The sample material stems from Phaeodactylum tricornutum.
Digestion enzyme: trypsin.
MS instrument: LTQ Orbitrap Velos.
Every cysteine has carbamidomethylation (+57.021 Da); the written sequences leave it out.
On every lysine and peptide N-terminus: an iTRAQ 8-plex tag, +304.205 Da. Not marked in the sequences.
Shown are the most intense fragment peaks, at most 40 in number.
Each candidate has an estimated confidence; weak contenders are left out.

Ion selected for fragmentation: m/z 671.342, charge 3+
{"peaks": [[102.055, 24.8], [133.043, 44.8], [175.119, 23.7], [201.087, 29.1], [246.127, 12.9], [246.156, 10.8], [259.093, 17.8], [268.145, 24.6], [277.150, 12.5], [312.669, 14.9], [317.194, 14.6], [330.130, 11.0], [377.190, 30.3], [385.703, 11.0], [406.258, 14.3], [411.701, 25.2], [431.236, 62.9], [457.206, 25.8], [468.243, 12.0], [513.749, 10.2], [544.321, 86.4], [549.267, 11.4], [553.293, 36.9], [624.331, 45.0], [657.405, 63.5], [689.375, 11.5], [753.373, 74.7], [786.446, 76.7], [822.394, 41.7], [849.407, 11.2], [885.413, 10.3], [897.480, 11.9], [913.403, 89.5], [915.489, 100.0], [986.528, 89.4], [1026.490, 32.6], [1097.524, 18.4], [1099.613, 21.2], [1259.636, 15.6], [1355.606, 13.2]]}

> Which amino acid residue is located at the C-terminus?
R (arginine).

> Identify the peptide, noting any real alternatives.
TM[+15.9949]AECLAEELINAAR (high, 99%)

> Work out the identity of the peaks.
  175.119 y1
  246.156 y2
  317.194 y3
  431.236 y4
  544.321 y5
  657.405 y6
  786.446 y7
  915.489 y8
  986.528 y9
  1099.613 y10
  1259.636 y11
  406.258 b1
  553.293 b2
  624.331 b3
  753.373 b4
  913.403 b5
  1026.490 b6
  1097.524 b7
  1355.606 b9
  897.480 y8-H2O
  689.375 b4-CH4SO
  849.407 b5-CH4SO
  885.413 a5
  201.087 int AE
  259.093 int EE
  330.130 int AEE
  102.055 imm E
  133.043 imm C(cam)

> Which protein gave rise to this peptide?
Small ribosomal subunit protein uS7 domain-containing protein (PHATRDRAFT_29097, B7G544), residues 189 to 203.

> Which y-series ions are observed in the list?
y1, y2, y3, y4, y5, y6, y7, y8, y9, y10 and y11.

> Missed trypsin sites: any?
None present.